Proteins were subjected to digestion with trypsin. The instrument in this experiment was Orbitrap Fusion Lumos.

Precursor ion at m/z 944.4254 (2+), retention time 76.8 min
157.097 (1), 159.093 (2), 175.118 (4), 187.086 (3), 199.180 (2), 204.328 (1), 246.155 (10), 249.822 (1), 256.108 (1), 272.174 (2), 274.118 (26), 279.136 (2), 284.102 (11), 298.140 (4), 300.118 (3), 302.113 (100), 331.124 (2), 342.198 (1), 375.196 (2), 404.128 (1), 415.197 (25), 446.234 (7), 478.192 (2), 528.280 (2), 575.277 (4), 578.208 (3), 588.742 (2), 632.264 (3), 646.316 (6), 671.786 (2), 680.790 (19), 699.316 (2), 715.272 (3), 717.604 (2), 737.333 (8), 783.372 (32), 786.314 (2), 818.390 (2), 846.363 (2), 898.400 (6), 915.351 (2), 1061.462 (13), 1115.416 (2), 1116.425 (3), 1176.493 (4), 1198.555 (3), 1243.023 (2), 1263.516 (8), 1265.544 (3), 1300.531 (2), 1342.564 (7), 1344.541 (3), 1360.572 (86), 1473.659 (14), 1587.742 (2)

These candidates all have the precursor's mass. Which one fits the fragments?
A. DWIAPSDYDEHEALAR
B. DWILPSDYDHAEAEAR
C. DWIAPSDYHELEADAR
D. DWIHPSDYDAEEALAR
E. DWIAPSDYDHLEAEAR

B, which is DWILPSDYDHAEAEAR.

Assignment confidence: 0.99
Peak annotations:
159.09 W immonium
175.12 y1
246.16 y2
274.12 a2
284.10 b2-H2O
300.12 int PSD
302.11 b2
375.20 y3
415.20 b3
446.23 y4
528.28 b4
575.28 y5
578.21 int PSDYD
588.74 y10^2
632.26 y11^2
646.32 y6
671.79 y12-H2O^2
680.79 y12^2
737.33 y13^2
783.37 y7
898.40 y8
1061.46 y9
1176.49 y10
1263.52 y11
1342.56 y12-H2O
1360.57 y12
1473.66 y13